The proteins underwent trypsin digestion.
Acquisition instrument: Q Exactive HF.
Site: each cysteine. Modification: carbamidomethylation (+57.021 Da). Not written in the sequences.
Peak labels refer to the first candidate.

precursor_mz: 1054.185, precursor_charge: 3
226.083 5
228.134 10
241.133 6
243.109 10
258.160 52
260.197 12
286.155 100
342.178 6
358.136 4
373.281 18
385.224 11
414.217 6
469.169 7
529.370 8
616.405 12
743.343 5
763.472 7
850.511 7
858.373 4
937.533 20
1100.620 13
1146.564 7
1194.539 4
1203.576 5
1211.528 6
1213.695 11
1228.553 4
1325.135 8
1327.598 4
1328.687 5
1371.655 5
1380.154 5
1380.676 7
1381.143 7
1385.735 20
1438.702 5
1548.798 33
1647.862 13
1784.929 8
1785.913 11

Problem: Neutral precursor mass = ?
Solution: Neutral mass: 3159.533 Da; formula: (m/z − 1.00728) × 3.

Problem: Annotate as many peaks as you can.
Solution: 260.197 y2+, 373.281 y3+, 529.370 y5+, 616.405 y6+, 763.472 y7+, 850.511 y8+, 937.533 y9+, 1213.695 y11+, 1385.735 y13+, 1548.798 y14+, 1647.862 y15+, 1784.929 y16+, 1203.576 y21++, 286.155 b2+, 385.224 b3+, 1380.154 y24-NH3++, 258.160 a2+, 228.134 internal VQ, 243.109 internal QN, 342.178 internal VQN, 358.136 internal NQD, 414.217 internal WVQ

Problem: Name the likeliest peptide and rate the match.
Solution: {"VWVQNQDYTNQHVYGDLYSSFSGVLLK": 0.99}

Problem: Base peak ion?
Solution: The ion observed at m/z 286.155 is b2+. It represents the first 2 residues (VW), charge 1+.

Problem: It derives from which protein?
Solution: C1q domain-containing protein (DPMN_087545, A0A9D4KSK7), residues 194 to 220.